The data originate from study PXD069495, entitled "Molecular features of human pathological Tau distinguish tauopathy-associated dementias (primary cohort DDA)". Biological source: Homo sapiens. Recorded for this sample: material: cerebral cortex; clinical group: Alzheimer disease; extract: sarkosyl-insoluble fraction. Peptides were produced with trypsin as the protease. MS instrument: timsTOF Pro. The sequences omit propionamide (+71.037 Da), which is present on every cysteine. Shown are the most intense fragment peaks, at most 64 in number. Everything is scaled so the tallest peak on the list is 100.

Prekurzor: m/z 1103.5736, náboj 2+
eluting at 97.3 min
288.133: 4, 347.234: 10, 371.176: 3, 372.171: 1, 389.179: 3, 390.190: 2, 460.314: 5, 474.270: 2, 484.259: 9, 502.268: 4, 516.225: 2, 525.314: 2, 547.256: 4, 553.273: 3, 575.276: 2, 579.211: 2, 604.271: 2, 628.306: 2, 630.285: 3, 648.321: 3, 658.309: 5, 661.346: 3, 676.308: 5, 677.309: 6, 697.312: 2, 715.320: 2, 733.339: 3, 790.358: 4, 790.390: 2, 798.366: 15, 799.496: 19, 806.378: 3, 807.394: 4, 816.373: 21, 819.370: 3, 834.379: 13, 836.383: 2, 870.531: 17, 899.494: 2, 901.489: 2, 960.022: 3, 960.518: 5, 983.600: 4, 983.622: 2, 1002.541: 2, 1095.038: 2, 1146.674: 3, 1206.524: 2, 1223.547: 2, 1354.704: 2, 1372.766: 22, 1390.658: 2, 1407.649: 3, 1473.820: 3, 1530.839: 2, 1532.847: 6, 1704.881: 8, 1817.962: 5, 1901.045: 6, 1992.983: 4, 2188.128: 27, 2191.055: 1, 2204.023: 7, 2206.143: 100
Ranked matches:
  TWTLCGTPEYLAPEIILSK - 99%
PTMs: only the fixed ones; Elemental formula: C102H160N22O30S; Precursor neutral mass: 2205.133 Da; Order not fixed by the main ion series: T1-W2, P8-E9, P13-I15, L17-K19
Peak labels:
288.133 b2
347.234 y3
371.176 b3-H2O
389.179 b3
460.314 y4
474.270 a4
484.259 b4-H2O
502.268 b4
648.321 a5
658.309 b5-H2O
676.308 b5
715.320 b6-H2O
733.339 b6
799.496 y7
816.373 b7-H2O
834.379 b7
870.531 y8
960.022 y17²⁺
960.518 y17²⁺ iso1
983.622 y9
1146.674 y10
1223.547 b10
1372.766 y12
1407.649 b12
1473.820 y13
1530.839 y14
1704.881 y15
1817.962 y16
1901.045 y17-H2O
2206.143 precursor